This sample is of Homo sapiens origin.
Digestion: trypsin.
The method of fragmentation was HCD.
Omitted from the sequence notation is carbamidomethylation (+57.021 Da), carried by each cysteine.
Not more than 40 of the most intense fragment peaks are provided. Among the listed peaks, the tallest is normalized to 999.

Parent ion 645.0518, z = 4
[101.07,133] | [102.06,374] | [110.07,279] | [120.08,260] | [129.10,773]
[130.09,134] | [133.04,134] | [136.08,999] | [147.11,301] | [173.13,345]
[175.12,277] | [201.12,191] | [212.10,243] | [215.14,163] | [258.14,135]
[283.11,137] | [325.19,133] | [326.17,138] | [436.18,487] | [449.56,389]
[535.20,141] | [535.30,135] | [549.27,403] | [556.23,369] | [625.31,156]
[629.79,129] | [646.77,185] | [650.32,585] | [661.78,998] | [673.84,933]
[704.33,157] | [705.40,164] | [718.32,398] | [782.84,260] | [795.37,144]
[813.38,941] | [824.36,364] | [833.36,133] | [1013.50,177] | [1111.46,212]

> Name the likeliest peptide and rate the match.
M(ox)YSHPLHNDPNLETVYTLCEK, probability 99%

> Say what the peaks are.
136.08  imm Y
661.78  b11^2
813.38  y6
129.10  y1-H2O
650.32  y5
436.18  y3
549.27  y4
718.32  b12^2
102.06  imm E
556.23  b9^2
824.36  b14-H2O^2
173.13  int TV-CO
147.11  y1
110.07  imm H
782.84  b13^2
212.10  int PN
1111.46  b9
201.12  int TV
1013.50  y8
215.14  int TL
795.37  y6-H2O
535.20  b4
283.11  a2
258.14  y2-H2O
130.09  y1-NH3
133.04  imm C(cam)
325.19  int PNL

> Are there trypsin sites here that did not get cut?
There are none.

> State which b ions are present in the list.
b4, b9, b11, b12 and b13.

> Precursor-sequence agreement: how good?
The expected m/z is 645.0492, making the error +4.1 ppm.

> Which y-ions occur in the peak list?
y1, y3, y4, y5, y6 and y8.